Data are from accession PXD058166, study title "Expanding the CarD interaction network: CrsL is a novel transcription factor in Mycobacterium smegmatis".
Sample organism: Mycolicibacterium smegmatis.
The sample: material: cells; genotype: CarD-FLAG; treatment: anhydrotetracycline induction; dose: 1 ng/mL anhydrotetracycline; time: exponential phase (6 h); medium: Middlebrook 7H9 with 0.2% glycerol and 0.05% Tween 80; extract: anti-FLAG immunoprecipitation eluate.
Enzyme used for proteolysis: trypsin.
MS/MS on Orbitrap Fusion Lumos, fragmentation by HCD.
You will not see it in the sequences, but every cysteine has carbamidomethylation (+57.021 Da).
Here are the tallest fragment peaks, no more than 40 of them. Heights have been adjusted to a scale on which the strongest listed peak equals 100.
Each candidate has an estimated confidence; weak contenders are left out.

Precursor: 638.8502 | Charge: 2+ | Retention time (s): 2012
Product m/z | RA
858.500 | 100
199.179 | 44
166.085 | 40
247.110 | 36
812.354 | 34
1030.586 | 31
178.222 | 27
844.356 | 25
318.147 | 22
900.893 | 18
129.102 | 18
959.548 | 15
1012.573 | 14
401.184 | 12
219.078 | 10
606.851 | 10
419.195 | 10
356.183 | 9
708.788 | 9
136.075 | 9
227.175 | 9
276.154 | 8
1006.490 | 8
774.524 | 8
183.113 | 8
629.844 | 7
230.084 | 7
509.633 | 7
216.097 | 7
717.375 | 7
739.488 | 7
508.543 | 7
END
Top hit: VM[+15.9949]ATPSTLATLR 0.90
Modified residues: oxidation on M2 | Elemental formula: C54H97N15O18S | Theoretical neutral mass: 1275.6857 Da | Mass error: +0.1 ppm | Cleavages seen: 3 of 11 | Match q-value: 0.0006 | From protein: Holliday junction branch migration complex subunit RuvA (ruvA, A0QWH5) | Protein positions: 28-39 | Taxon: Mycolicibacterium smegmatis | Measured neutral mass: 1275.686 Da
Interpreted peaks: b2-64 = 183.113, internal M[+15.9949]A = 219.078, b2 = 247.110, b3 = 318.147, b4-18 = 401.184, b4 = 419.195, p-64(2+) = 606.851, p-18(2+) = 629.844, y8 = 858.500, y9 = 959.548, y10-18 = 1012.573, y10 = 1030.586